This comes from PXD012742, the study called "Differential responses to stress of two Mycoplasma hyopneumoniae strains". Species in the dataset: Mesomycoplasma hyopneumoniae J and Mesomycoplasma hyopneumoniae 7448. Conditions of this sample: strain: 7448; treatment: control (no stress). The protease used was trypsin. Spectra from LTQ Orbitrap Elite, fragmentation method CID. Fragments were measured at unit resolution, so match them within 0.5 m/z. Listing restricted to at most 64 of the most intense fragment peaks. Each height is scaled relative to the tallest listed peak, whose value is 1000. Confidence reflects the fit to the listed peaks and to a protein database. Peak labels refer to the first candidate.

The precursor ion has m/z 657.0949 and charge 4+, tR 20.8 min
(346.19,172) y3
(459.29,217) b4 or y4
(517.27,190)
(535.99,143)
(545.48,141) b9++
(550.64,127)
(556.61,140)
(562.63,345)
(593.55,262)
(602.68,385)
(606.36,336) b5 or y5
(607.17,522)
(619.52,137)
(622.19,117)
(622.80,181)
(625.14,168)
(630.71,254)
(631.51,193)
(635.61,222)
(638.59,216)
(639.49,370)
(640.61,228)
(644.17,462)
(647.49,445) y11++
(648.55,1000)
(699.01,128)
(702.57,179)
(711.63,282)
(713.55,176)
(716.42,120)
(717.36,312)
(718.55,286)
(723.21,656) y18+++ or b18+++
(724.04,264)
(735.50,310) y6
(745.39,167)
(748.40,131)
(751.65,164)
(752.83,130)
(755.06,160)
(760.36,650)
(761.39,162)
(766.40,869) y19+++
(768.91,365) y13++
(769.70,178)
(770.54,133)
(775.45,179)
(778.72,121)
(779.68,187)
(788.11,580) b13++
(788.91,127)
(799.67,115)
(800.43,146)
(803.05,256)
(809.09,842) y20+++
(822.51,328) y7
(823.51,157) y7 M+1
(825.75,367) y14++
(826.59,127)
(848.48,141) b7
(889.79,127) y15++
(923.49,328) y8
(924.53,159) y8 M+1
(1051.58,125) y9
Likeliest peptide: SNKEFLEKLNENKQTSEFIAQK
Chance of being right: 99%
Runners-up: n/a
Formula: C115H185N31O39; Theoretical neutral mass: 2624.3446 Da; Share of listed intensity explained: 39%; Protein match: Putative prolipoprotein p65 (MHJ_0656, Q4A932); Residues: 384-405; Protein's organism: Mesomycoplasma hyopneumoniae; Measured neutral mass: 2624.350 Da; Residues whose order the peaks leave open: S1-N2, E4-E7, N10-E11, N12-K13, E17-I19, A20-K22